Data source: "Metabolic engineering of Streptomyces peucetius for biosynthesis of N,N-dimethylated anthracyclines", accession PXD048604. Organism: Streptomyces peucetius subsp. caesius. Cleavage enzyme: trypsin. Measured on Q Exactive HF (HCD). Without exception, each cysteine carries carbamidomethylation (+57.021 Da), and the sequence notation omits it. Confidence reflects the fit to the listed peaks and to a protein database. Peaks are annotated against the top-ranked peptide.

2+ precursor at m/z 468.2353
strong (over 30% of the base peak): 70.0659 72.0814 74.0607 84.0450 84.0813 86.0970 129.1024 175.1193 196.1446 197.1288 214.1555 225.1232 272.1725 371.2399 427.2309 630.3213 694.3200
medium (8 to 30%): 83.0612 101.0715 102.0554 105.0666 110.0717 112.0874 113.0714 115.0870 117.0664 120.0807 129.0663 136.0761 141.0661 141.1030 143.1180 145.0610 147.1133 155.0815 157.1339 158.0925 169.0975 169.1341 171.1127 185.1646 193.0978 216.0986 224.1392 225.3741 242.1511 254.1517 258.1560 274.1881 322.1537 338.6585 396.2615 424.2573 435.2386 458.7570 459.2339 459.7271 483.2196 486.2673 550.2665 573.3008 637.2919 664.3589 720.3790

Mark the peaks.
| m/z | ion |
|---|---|
| 175.1193 | y1+ +R |
| 322.1537 | y2+ +M(+15.99) |
| 435.2386 | y3+ +I |
| 550.2665 | y4+ +D |
| 637.2919 | y5+ +S |
| 694.3200 | y6+ +G |
| 242.1511 | b2+ +QL |
| 158.0925 | y1-NH3+ |
| 258.1560 | y2-CH4SO+ |
| 371.2399 | y3-CH4SO+ |
| 486.2673 | y4-CH4SO+ |
| 573.3008 | y5-CH4SO+ |
| 630.3213 | y6-CH4SO+ |
| 338.6585 | y6-H2O++ |
| 224.1392 | b2-H2O+ |
| 225.1232 | b2-NH3+ |
| 483.2196 | b5-H2O+ |
| 101.0715 | a1+ |
| 214.1555 | a2+ |
| 459.2339 | precursor-H2O++ |
| 84.0450 | immonium Q-NH3 |
| 86.0970 | immonium L/I |
| 112.0874 | immonium R-NH3 |

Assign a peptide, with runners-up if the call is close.
QLGSDIM(+15.99)R, probability 99%

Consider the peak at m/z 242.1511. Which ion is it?
The identity of the m/z 242.1511 peak is b2+: the first 2 residues (QL), charge 1+.

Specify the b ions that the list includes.
b2.

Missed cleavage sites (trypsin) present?
Count: 0.

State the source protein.
Protein translocase subunit SecA (secA, A0ABY6I8V9), residues 762 to 769.